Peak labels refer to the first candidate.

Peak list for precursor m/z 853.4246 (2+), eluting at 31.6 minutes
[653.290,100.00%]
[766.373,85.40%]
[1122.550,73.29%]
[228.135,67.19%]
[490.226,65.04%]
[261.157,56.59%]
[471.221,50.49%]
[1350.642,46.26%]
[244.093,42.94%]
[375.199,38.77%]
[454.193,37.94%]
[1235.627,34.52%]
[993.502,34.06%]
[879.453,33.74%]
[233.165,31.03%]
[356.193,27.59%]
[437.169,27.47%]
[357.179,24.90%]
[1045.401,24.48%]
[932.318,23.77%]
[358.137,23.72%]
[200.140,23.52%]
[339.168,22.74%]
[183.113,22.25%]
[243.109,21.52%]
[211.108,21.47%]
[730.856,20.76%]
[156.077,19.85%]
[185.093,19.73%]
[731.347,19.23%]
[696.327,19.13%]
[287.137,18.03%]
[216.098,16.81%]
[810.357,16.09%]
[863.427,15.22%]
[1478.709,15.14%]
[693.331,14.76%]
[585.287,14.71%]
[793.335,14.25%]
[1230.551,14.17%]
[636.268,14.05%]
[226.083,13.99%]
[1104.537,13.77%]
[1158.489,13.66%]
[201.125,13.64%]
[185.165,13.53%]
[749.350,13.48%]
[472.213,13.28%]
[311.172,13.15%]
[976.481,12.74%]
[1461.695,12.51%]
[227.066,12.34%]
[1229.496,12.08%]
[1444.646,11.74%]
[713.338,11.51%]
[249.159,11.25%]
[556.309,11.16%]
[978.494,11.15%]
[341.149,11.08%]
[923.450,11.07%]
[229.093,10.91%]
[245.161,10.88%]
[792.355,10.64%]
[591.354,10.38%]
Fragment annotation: [(261.157, "y2"), (375.199, "y3"), (490.226, "y4"), (653.290, "y5"), (766.373, "y6"), (879.453, "y7"), (993.502, "y8"), (1122.550, "y9"), (1235.627, "y10"), (1350.642, "y11"), (1478.709, "y12"), (228.135, "b2"), (356.193, "b3"), (471.221, "b4"), (472.213, "y4-H2O"), (636.268, "y5-NH3"), (749.350, "y6-NH3"), (976.481, "y8-NH3"), (1104.537, "y9-H2O"), (1461.695, "y12-NH3"), (730.856, "y12-H2O²⁺"), (731.347, "y12-NH3²⁺"), (211.108, "b2-NH3"), (339.168, "b3-NH3"), (454.193, "b4-NH3"), (696.327, "b6-NH3"), (810.357, "b7-NH3"), (923.450, "b8-NH3"), (200.140, "a2"), (216.098, "internal-QD-CO"), (229.093, "internal-NN"), (243.109, "internal-NQ"), (244.093, "internal-QD"), (357.179, "internal-QDI"), (358.137, "internal-NQD")]
Best match: LNQDIENLLYDNNK, confident
Molecular formula: C73H116N20O27
Error: +1.6 ppm
Share of listed intensity explained: 72%
Precursor neutral mass: 1704.835 Da
Residues the ladder does not order: L1-N2, N13-K14

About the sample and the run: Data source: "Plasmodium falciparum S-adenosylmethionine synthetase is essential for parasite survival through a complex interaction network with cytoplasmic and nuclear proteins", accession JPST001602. Sample conditions: organism: Plasmodium falciparum; strain: NF54; extract: streptavidin pull-down of biotinylated proteins; method: nanoLC-MS/MS Orbitrap Exploris 480 DDA positive mode. The digestion used trypsin. Fragmented using HCD.